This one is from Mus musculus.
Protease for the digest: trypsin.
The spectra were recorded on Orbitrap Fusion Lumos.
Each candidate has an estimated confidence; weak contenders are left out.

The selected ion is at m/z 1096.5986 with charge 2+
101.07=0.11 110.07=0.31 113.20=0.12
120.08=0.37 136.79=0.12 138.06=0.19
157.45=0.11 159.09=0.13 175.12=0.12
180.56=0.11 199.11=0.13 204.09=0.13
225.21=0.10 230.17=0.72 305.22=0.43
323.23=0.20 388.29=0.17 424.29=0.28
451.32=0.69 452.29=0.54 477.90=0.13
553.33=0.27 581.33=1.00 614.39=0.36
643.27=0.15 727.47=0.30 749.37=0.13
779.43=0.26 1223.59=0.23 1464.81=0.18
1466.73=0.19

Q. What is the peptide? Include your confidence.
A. [TMTpro]-FEPTWEELELYK[TMTpro]
Confidence: 0.99

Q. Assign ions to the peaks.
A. Imm-F at 120.08; Imm-W at 159.09; internal PT at 199.11; whole tag at 305.22; a1 at 424.29; y1 at 451.32; b1 at 452.29; a2 at 553.33; b2 at 581.33; y2 at 614.39; y3 at 727.47; b4 at 779.43; b7 at 1223.59

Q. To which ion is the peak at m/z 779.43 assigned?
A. That's b4 at m/z 779.43, in other words the first 4 residues (FEPT), charge 1+.